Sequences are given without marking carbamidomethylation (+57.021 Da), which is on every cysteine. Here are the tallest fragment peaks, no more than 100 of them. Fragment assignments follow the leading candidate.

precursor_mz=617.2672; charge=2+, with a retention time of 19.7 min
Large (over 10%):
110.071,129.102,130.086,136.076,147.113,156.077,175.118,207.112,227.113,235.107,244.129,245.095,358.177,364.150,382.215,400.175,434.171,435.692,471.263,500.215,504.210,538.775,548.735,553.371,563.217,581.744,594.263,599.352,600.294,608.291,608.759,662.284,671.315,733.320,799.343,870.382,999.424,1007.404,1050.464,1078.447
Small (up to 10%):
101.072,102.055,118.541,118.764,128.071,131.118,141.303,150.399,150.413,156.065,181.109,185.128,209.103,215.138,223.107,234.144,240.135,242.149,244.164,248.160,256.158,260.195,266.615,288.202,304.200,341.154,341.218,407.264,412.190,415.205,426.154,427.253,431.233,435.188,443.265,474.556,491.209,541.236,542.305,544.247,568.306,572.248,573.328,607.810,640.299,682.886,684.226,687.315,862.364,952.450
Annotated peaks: 156.077 y1; 227.113 y2; 341.154 y3; 412.190 y4; 563.217 y5; 662.284 y6; 799.343 y7; 400.175 y7++; 870.382 y8; 435.692 y8++; 999.424 y9; 500.215 y9++; 581.744 y10++; 235.107 b2; 364.150 b3; 435.188 b4; 572.248 b5; 671.315 b6; 1007.404 b9; 504.210 b9++; 1078.447 b10; 209.103 y2-H2O; 491.209 y9-H2O++; 207.112 a2; 544.247 a5; 1050.464 a10; 608.759 parent-NH3++; 102.055 immonium E; 110.071 immonium H; 136.076 immonium Y
Likeliest peptide: AYEAHVEANAH plus a sodium ion in place of a proton (+21.982 Da), site not determined (confidence 90%)
Organism: Marchantia polymorpha; Measured neutral mass: 1232.520 Da

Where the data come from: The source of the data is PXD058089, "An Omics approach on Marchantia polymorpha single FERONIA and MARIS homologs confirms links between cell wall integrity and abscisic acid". The analysed material came from Marchantia polymorpha. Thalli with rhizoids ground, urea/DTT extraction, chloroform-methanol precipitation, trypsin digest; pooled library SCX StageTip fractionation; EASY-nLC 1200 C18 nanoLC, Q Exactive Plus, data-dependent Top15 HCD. The sample: run type: fraction series; material: thallus with rhizoids; pooled conditions: Tak-1, Tak-2, Mpfer-1, Mpmri-1; extract: strong cation exchange fractionation; fraction: SCX fraction 7. Digest: trypsin. The mass spectrometer used was Q Exactive Plus, with HCD as the fragmentation method.